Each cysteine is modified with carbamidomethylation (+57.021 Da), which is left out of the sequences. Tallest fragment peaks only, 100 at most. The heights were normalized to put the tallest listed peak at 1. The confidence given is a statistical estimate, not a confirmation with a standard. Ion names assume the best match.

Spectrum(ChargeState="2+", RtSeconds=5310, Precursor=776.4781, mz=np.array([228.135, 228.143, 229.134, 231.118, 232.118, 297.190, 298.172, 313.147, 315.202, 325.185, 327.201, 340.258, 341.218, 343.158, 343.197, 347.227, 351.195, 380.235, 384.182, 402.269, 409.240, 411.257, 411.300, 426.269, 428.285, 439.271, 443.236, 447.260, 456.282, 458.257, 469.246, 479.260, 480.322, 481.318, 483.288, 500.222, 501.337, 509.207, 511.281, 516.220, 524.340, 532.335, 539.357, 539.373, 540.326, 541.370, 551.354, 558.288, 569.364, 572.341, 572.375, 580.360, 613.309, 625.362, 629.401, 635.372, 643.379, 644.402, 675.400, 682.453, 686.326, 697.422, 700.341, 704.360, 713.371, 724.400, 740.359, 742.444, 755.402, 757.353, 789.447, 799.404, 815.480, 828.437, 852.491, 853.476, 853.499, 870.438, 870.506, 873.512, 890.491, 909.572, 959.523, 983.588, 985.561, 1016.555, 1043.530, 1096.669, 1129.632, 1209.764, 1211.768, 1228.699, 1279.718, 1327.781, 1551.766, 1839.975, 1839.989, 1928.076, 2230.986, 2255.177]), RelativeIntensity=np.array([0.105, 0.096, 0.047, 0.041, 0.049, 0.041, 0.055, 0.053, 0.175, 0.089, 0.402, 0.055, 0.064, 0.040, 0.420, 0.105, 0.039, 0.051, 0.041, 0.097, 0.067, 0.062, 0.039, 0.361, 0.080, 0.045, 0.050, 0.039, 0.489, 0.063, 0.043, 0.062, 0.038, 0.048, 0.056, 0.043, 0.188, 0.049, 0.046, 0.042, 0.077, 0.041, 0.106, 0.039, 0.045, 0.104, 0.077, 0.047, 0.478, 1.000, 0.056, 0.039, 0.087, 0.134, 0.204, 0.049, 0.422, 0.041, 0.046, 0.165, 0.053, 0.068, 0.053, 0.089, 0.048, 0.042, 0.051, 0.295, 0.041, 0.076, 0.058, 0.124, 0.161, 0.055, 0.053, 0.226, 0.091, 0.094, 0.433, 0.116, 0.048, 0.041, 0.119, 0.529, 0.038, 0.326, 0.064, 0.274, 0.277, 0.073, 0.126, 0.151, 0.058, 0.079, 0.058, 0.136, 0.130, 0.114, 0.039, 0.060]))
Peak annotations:
- 347.227: y3 +SIK
- 572.341: y5 +PQ
- 643.379: y6 +A
- 742.444: y7 +V
- 870.506: y8 +Q
- 983.588: y9 +L
- 1096.669: y10 +L
- 1209.764: y11 +I
- 343.197: b4
- 456.282: b5 +I
- 569.364: b6 +L
- 682.453: b7 +L
- 909.572: b9 +QV
- 458.257: y4-NH3
- 625.362: y6-H2O
- 852.491: y8-H2O
- 853.476: y8-NH3
- 483.288: y9-H2O++
- 540.326: y10-NH3++
- 325.185: b4-H2O
- 551.354: b6-H2O
- 315.202: a4
- 428.285: a5
- 541.370: a6
- 228.135: internal-QV
- 340.258: internal-LIL
- 341.218: internal-LQV
- 411.300: internal-ALIL
Possible sequences:
1. SAALILLQVAPQSIK (0.99)
Modifications: none
Precursor mass error: +1.3 ppm
Protein match: Zinc homeostasis factor 1 (zhf1, O13918)
Observed mass: 1550.942 Da
Residues the ladder does not order: S1-L4, P11-Q12, S13-K15

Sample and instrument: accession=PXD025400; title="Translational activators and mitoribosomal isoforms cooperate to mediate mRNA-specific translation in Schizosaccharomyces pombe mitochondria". The sample material stems from Schizosaccharomyces pombe 927. The sample: material: mitochondria; extract: anti-cMyc immunoprecipitate. The peptides result from digestion with trypsin. Instrument used: timsTOF Pro.